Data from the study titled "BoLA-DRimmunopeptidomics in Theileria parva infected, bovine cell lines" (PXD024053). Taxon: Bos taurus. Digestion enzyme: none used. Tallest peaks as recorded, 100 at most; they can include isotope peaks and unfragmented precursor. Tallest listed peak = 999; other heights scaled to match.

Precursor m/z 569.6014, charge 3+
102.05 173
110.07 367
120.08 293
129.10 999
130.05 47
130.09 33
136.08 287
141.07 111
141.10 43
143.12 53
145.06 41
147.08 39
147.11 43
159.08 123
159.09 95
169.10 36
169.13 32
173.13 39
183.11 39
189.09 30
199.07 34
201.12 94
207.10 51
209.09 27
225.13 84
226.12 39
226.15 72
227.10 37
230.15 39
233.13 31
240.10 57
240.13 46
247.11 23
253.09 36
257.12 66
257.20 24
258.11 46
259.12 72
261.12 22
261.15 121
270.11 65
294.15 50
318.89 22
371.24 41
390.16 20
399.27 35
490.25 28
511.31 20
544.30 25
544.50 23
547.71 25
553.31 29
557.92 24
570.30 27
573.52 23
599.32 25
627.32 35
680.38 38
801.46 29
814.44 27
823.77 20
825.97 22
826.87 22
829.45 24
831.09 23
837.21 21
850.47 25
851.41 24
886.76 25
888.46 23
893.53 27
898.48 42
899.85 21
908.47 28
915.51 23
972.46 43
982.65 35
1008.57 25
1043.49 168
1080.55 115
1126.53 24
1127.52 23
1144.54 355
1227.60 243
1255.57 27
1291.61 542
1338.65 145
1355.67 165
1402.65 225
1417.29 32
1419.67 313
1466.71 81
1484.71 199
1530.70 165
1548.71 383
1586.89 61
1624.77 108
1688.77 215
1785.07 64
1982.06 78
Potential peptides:
- GTEQFTAMRDLYM[+15.9949]K	confident, 99%
Mods: oxidation on M13
Calculated mass: 1705.7804 Da
Explained intensity: 56%
Bonds covered: 8 of 13
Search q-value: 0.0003
Observed mass: 1705.782 Da
Residues the ladder does not order: G1-T2, M8-Y12
Identified fragments: 129.10: y1-H2O, 1291.61: y10, 1548.71: y12, 1144.54: y9, 1419.67: y11, 120.08: Imm-F, 136.08: Imm-Y, 1402.65: y11-NH3, 1484.71: y12-CH4SO, 102.05: Imm-E, 1043.49: y8, 1355.67: y11-CH4SO, 1530.70: y12-H2O, 159.08: b2, 1080.55: y9-CH4SO, 141.07: b2-H2O, 270.11: b3-H2O, 294.15: y2, 147.11: y1, 972.46: y7, 230.15: y2-CH4SO, 130.09: y1-NH3, 1126.53: y9-H2O